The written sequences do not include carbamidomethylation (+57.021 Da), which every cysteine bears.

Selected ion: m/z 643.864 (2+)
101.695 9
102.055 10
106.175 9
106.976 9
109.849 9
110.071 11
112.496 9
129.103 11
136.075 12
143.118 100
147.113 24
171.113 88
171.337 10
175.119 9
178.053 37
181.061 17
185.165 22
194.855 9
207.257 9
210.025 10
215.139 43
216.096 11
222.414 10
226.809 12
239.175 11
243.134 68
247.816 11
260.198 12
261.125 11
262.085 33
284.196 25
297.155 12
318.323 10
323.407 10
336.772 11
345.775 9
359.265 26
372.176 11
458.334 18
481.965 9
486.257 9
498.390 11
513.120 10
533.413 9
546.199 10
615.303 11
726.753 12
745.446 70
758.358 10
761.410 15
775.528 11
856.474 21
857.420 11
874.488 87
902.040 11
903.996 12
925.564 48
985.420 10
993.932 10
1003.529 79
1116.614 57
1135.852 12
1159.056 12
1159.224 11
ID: AVLEEGTEVVIK
Probability: 0.99
Modifications: none
Elemental formula: C57H99N13O20
Theoretical neutral mass: 1285.7129 Da
Bond coverage: 8 of 11
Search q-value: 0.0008
From protein: Isoleucine--tRNA ligase, mitochondrial (IARS2, A0A0B8RZH4)
Precursor neutral mass: 1285.713 Da
Fragment assignments:
mz,ion
102.055,immonium E
129.103,y1-H2O
143.118,a2
147.113,y1
171.113,b2
215.139,internal-LE-CO
243.134,internal-LE
260.198,y2
284.196,b3
359.265,y3
372.176,internal-LEE
458.334,y4
745.446,y7
856.474,y8-H2O
874.488,y8
1003.529,y9
1116.614,y10

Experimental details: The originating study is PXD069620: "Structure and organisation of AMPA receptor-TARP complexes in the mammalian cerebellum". This one is from Sus scrofa domesticus. Sample details: material: cerebellar synaptosome AMPA receptor complexes; treatment: GluA4 nanobody (Nb74) pull-down. Proteolysis was carried out with trypsin. Peptides were fragmented with HCD and the spectra were recorded on Q Exactive Plus.